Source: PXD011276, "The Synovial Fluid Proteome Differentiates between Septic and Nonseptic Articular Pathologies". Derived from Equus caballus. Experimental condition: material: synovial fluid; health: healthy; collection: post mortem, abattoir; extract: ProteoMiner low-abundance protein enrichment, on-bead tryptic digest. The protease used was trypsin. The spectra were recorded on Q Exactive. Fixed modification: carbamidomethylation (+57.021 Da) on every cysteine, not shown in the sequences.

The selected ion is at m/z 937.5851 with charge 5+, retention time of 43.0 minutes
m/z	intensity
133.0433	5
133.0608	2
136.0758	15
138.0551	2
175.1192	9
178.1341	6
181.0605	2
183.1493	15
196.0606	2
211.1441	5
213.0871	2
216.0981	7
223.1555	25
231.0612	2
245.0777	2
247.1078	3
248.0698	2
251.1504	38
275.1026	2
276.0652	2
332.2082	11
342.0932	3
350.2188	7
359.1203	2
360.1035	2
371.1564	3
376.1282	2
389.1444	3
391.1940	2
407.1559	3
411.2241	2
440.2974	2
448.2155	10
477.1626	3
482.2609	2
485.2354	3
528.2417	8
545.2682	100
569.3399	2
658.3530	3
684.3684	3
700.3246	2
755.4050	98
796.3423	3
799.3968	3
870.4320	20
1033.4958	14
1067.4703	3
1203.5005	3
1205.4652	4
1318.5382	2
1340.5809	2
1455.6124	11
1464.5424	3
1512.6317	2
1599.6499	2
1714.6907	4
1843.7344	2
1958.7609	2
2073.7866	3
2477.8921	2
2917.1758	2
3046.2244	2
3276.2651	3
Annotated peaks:
175.1192: y1
391.1940: y3
448.2155: y4
545.2682: y5
658.3530: y6
755.4050: y7
870.4320: y8
1033.4958: y9
251.1504: b2
350.2188: b3
796.3423: b7
1067.4703: b9
1340.5809: b11
1455.6124: b12
1512.6317: b13
1714.6907: b15
1843.7344: b16
1958.7609: b17
2073.7866: b18
2477.8921: b21
2917.1758: b25
3046.2244: b26
3276.2651: b28
216.0981: y4-17^2
528.2417: y5-17
332.2082: b3-18
223.1555: a2
183.1493: internal-PI-28
211.1441: internal-PI
213.0871: internal-DP
231.0612: internal-DD
245.0777: internal-DE
248.0698: internal-CS
276.0652: internal-DC
342.0932: internal-DED-18
360.1035: internal-DED
371.1564: internal-PGSE
376.1282: internal-CSQ
407.1559: internal-QYD
440.2974: internal-VRAI
133.0433: immonium C(cam)
136.0758: immonium Y
Top hit: HLVCNGDRDCLDGSDEDDCEDVRAIEDDCSQYDPIPGSER, probability 99%
Chemical formula: C184H283N57O79S4 | Precursor error: +2.7 ppm | Protein match: Complement C8 alpha chain (C8A, A0A5F5PQS3) | Taxon: Equus caballus